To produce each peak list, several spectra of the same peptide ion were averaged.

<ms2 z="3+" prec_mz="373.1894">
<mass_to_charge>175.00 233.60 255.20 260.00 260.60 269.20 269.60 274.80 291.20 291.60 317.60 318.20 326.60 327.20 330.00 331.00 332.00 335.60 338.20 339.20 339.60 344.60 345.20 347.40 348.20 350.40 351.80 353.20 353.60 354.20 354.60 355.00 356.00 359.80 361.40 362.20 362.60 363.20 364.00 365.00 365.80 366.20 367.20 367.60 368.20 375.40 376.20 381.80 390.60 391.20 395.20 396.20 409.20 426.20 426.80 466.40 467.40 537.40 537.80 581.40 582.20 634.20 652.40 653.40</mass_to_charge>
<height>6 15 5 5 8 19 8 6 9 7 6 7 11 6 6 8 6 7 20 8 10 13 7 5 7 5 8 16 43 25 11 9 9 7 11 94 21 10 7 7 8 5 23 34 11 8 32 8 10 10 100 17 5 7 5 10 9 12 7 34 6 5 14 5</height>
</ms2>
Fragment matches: y2 +YR 338.20, y4 +AQ 537.40, y4++ 269.20, y6++ +SV 362.20, b3 +WAH 395.20, b5 +SV 581.40, b5++ 291.20, b6 +A 652.40, y3 or y8++ 466.40, precursor-H2O+++ 367.60, b3 isotope 396.20, b6 isotope 653.40
Proposed sequence: WAHSVAQYR
Posterior probability: 98%
Molecular formula: C51H72N16O13
Calculated monoisotopic mass: 1116.5465 Da
Share of listed intensity explained: 42%
Bond coverage: 4 of 8

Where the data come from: Biological source: Danio rerio. Precursors were fragmented using CID. Fragment masses are of low resolution, good to about 0.5 m/z.